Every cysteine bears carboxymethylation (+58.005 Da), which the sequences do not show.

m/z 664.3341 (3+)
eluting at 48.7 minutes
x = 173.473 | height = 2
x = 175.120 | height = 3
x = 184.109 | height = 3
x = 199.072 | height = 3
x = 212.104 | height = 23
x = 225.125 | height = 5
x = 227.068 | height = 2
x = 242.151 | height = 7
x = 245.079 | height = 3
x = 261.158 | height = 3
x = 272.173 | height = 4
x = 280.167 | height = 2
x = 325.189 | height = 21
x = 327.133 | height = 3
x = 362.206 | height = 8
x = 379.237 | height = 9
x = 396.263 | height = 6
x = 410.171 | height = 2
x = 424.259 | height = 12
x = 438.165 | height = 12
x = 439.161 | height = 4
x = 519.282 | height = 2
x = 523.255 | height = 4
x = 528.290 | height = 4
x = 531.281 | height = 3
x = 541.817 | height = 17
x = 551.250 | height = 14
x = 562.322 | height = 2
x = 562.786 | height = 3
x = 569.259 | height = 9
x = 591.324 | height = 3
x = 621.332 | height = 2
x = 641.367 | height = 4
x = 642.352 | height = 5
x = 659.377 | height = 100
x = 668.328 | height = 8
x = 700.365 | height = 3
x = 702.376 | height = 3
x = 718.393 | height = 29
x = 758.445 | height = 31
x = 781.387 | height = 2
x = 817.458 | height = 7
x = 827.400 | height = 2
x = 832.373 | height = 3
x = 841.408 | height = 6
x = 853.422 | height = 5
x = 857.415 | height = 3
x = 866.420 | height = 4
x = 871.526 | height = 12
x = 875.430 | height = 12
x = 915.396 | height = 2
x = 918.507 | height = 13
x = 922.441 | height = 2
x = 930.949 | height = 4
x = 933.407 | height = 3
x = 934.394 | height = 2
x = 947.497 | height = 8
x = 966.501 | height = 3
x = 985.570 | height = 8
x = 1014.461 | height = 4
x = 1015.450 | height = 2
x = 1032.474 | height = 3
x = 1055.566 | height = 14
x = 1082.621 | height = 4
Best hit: IQSTYDQ(deam)VHTVPSYVPR - fairly confident
Modified residues: deamidation on Q7
Molecular formula: C89H135N23O29
Monoisotopic mass: 1989.9796 Da
Error: +0.4 ppm
Bond coverage: 10 of 16
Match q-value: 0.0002
Observed mass: 1989.980 Da
Residues whose order the peaks leave open: I1-Q2, S3-T4, Y5-D6, Q7-V8, S13-V15
Peak identities: {"y1": 175.120, "b2-17": 225.125, "b2": 242.151, "y2": 272.173, "y9-18^2": 519.282, "y9^2": 528.290, "y5": 621.332, "y11^2": 642.352, "y6": 718.393, "y13^2": 781.387, "y7": 817.458, "y15-18^2": 866.420, "y15^2": 875.430, "y8": 918.507, "y16-17^2": 930.949, "y9": 1055.566}

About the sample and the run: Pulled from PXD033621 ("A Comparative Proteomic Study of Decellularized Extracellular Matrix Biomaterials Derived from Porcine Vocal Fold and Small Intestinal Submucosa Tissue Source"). The sample derives from Sus scrofa. Sample details: material: vocal fold; treatment: decellularized. Peptides were produced with trypsin as the protease. Mass spectrometer: Orbitrap Fusion.